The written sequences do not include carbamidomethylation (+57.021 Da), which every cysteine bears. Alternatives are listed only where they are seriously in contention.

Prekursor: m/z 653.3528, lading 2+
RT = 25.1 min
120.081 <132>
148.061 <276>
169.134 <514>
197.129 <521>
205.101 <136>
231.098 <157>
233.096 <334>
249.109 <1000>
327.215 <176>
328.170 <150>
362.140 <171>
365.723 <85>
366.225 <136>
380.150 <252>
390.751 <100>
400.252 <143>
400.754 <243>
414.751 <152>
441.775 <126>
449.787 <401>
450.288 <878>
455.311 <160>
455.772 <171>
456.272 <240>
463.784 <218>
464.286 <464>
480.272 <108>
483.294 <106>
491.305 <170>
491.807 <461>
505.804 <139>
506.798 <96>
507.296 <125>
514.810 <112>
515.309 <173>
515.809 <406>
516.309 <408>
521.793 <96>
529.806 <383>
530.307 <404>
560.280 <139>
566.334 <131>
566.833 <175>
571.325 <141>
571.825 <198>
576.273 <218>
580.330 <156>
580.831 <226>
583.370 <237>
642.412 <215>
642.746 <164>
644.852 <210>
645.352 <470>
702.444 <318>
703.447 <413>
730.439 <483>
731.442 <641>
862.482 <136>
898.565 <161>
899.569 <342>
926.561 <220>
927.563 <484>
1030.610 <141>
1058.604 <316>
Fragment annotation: 148.06 y1 +E, 249.11 y2 +T, 380.15 y3 +M, 576.27 y5 +PV, 327.22 b3 +RVA, 455.31 b4 +K, 583.37 b5 +Q, 730.44 b6 +F, 365.72 b6++, 926.56 b8 +PV, 463.78 b8++, 231.10 y2-H2O, 362.14 y3-H2O, 702.44 a6, 898.57 a8, 328.17 internal-PVM, 120.08 F immonium
Leading candidate: RVAKQFPVMTE
Est. probability: 99%
Mods: none | Theoretical neutral mass: 1304.6911 Da | Mass error: -0.0 ppm | Bond coverage: 7 of 10 | Source protein: Acyl-CoA dehydrogenase family member 10 (ACAD10, Q6JQN1) | Residues: 130-140

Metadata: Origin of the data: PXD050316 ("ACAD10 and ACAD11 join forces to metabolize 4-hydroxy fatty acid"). The analysed material came from Homo sapiens. Sample details: material: cell lysate affinity pull-down; extract: anti-HA pull-down. Cleaved with Glu-C. Note that the data were acquired on Orbitrap Fusion Lumos with HCD fragmentation.